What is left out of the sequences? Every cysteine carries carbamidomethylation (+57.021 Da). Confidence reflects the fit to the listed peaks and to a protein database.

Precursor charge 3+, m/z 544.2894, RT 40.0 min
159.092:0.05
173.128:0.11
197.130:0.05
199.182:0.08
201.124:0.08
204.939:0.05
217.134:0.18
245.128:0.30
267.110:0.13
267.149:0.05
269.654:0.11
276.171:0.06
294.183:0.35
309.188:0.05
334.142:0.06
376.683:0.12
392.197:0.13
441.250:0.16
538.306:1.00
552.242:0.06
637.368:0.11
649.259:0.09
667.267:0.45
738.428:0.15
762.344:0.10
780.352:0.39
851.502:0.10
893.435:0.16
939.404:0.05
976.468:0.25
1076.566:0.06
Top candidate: N[+0.9840]GVEHEILTVPFFK [95%]
PTMs: deamidation on N1
Calculated monoisotopic mass: 1629.8403 Da
Share of listed intensity explained: 89%
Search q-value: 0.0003
Observed mass: 1629.846 Da
Peak assignments:
538.306: y4
667.267: b6
780.352: b7
294.183: y2
245.128: internal PF
976.468: b9-H2O
217.134: internal PF-CO
893.435: b8
441.250: y3
738.428: y6
267.110: internal EH
392.197: internal PFF
269.654: y4++
173.128: internal TV-CO
637.368: y5
762.344: b7-H2O
851.502: y7
649.259: b6-H2O
201.124: internal TV
276.171: y2-H2O
334.142: b6++
197.130: internal VP

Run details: Conditions of this sample: organism: Plasmodium falciparum; strain: NF54; extract: streptavidin pull-down of biotinylated proteins; method: nanoLC-MS/MS Orbitrap Exploris 480 DDA positive mode. The digesting enzyme was trypsin. The fragments were produced by HCD.